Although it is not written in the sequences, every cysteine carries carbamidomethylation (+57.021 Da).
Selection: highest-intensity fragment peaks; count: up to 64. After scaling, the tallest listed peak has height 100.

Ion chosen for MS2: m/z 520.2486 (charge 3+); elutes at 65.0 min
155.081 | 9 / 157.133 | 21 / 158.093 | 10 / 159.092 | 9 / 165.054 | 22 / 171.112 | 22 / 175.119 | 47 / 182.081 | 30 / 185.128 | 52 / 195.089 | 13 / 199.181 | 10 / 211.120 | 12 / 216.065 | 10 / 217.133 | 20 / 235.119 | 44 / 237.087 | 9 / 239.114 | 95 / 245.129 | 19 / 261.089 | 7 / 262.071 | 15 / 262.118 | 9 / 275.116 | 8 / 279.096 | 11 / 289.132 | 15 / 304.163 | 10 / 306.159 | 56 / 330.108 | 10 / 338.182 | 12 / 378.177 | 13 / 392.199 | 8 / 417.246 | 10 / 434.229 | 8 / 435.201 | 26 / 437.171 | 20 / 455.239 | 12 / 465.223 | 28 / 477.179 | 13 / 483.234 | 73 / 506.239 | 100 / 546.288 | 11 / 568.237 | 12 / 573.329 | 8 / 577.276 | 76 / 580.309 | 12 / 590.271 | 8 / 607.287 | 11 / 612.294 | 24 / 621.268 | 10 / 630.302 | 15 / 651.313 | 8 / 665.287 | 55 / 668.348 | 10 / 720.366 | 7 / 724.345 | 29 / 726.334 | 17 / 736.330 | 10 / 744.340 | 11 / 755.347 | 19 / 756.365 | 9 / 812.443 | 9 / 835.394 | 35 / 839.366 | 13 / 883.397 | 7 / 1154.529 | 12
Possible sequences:
1. VAPHSDIDFAAEMR (prob. 99%)
PTMs: none | Theoretical neutral mass: 1557.7246 Da | Error: -0.4 ppm | Bonds covered: 9 of 13 | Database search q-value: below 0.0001 | Protein: DUF1835 domain-containing protein (Rmet_3374, Q1LHY0) | Taxon: Cupriavidus metallidurans
Labelled peaks: 158.093 (y1-NH3); 171.112 (b2); 175.119 (y1); 289.132 (y2-NH3); 306.159 (y2); 435.201 (y3); 506.239 (y4); 577.276 (y5); 607.287 (b6); 665.287 (int. PHSDID); 720.366 (b7); 724.345 (y6); 835.394 (b8); 839.366 (y7)

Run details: Species sampled: Cupriavidus metallidurans CH34. Conditions of this sample: medium: Tris-buffered mineral salt medium with sodium gluconate. Enzyme: trypsin. Tandem mass spectra were obtained on Orbitrap Exploris 480 by means of HCD fragmentation.